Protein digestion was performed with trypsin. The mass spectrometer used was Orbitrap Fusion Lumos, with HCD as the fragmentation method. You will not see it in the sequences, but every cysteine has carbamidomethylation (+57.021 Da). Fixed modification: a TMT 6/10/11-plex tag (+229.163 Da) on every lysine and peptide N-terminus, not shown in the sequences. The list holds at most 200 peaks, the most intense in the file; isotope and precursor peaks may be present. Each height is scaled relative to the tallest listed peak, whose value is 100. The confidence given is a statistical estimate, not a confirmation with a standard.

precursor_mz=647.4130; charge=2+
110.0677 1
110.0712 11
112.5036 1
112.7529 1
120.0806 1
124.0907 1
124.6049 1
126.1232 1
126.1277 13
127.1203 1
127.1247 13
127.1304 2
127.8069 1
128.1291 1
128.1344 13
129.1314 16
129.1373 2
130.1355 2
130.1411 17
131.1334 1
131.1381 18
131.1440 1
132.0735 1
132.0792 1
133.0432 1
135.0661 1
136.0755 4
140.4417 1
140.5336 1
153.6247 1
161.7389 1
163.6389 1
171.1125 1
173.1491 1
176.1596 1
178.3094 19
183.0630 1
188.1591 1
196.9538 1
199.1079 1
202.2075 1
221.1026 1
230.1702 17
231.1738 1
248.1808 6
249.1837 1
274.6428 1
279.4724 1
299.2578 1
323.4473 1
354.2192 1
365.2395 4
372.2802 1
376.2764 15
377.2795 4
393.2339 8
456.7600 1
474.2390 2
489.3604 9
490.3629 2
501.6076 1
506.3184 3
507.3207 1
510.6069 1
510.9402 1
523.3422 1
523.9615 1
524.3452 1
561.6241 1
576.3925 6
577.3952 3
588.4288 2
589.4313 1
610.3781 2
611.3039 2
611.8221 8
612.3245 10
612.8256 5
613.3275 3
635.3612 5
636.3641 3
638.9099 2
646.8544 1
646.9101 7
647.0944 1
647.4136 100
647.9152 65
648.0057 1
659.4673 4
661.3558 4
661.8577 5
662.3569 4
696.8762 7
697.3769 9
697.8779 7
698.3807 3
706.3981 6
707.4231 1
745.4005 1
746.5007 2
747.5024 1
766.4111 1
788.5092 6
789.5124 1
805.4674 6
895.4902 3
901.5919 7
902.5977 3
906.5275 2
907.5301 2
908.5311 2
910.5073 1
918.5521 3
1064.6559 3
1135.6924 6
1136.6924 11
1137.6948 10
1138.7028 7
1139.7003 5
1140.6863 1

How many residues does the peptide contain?
7 residues in total.

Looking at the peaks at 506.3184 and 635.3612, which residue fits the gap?
Delta = 129.0428; match: glutamate (E) (residue mass 129.0426).

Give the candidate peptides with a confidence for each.
YLEAVLK
Confidence: 99%

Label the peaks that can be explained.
{"126.1232": "reporter ion", "126.1277": "reporter ion", "127.1203": "reporter ion", "127.1247": "reporter ion", "127.1304": "reporter ion", "128.1291": "reporter ion", "128.1344": "reporter ion", "129.1314": "reporter ion", "129.1373": "reporter ion", "130.1355": "reporter ion", "130.1411": "reporter ion", "131.1334": "reporter ion", "131.1381": "reporter ion", "131.1440": "reporter ion", "136.0755": "Y immonium", "230.1702": "intact tag", "231.1738": "intact tag iso1", "365.2395": "a1", "376.2764": "y1", "377.2795": "y1 iso1", "393.2339": "b1", "489.3604": "y2", "490.3629": "y2 iso1", "506.3184": "b2", "507.3207": "b2 iso1", "588.4288": "y3", "589.4313": "y3 iso1", "635.3612": "b3", "636.3641": "b3 iso1", "647.4136": "prec²⁺", "647.9152": "prec²⁺ iso1", "659.4673": "y4", "706.3981": "b4", "788.5092": "y5", "789.5124": "y5 iso1", "805.4674": "b5", "901.5919": "y6", "902.5977": "y6 iso1", "918.5521": "b6"}

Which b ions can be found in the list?
b1, b2, b3, b4, b5 and b6.